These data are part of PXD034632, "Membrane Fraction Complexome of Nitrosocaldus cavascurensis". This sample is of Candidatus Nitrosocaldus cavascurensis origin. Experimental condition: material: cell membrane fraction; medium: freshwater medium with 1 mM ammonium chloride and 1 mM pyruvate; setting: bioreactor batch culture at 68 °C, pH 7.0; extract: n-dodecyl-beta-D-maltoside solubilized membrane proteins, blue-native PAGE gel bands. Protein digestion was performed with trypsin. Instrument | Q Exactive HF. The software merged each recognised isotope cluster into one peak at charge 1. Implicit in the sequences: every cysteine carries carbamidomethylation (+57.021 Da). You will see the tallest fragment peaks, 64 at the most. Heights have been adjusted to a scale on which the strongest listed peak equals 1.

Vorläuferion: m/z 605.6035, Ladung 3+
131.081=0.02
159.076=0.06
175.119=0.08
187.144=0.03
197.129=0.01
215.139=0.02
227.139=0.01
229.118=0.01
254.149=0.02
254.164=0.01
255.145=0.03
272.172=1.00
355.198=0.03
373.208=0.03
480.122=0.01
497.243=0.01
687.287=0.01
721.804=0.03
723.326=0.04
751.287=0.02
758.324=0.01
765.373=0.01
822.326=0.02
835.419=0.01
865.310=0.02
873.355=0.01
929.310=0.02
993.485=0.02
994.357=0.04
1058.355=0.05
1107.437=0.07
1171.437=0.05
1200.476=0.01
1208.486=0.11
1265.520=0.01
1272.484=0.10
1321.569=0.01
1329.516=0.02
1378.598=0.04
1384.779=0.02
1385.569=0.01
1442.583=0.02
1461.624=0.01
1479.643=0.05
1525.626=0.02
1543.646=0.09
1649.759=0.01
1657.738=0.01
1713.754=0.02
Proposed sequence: TGLTLEQIDAM[+15.9949]GCDPR with a sodium ion in place of a proton (+21.982 Da); the site is not settled
Certainty: 0.90
Source protein: Ammonia monooxygenase subunit B (amoB, A0A2I7UGI0) | Protein's organism: Candidatus Nitrosocaldus | Measured neutral mass: 1813.789 Da
Interpreted peaks: 131.081 a2 | 159.076 b2 | 175.119 y1 | 187.144 internal LT-CO | 197.129 internal LT-H2O | 215.139 internal LT | 229.118 internal ID | 254.149 b3-H2O | 255.145 y2-NH3 | 272.172 y2 | 355.198 b4-H2O | 373.208 b4 | 480.122 internal M[+15.9949]GCD | 687.287 y6-CH4SO | 721.804 y12 2+ | 751.287 y6 | 758.324 y7-CH4SO | 765.373 b7 | 822.326 y7 | 873.355 y8-CH4SO | 993.485 b9 | 1265.520 y11-CH4SO | 1329.516 y11 | 1378.598 y12-CH4SO | 1479.643 y13-CH4SO | 1525.626 b14-H2O | 1543.646 b14 | 1649.759 y15-CH4SO | 1713.754 y15